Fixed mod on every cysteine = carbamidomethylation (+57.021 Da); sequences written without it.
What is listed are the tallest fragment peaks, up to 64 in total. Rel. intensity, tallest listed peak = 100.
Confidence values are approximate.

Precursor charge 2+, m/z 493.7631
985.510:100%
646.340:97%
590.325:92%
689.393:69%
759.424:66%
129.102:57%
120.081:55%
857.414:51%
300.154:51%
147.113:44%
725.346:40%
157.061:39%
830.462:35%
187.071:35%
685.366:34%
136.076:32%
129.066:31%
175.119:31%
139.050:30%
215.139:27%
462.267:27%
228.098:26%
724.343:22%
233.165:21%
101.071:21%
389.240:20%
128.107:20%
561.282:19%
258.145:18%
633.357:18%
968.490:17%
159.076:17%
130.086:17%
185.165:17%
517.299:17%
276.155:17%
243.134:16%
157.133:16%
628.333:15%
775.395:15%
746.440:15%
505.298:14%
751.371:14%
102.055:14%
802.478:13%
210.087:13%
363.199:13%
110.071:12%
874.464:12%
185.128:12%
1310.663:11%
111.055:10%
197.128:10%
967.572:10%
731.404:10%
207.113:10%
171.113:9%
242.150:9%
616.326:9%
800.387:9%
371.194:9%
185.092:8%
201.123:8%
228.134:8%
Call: (+42.01)-GGAIEQLEK, probability 80%
Neutral mass: 985.512 Da
What each peak is: 147.113 y1 | 276.155 y2 | 389.240 y3 | 517.299 y4 | 646.340 y5 | 759.424 y6 | 830.462 y7 | 157.061 b2 | 228.098 b3 | 129.102 y1-H2O | 130.086 y1-NH3 | 258.145 y2-H2O | 628.333 y5-H2O | 139.050 b2-H2O | 210.087 b3-H2O | 129.066 a2 | 242.150 int(GAI) | 371.194 int(IEQ) | 101.071 Imm-Q | 102.055 Imm-E

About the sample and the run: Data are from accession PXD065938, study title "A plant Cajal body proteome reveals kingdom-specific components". The sample derives from Nicotiana benthamiana. Experimental condition: material: leaf nuclear fractions and isolated Cajal bodies; extract: fluorescence-activated sorted nuclei and particles, crosslink reversed; method: label-free, Orbitrap Exploris 480, top20 HCD; pooled peak list. The proteins underwent trypsin digestion. Note that fragments of known charge are reported as if singly charged.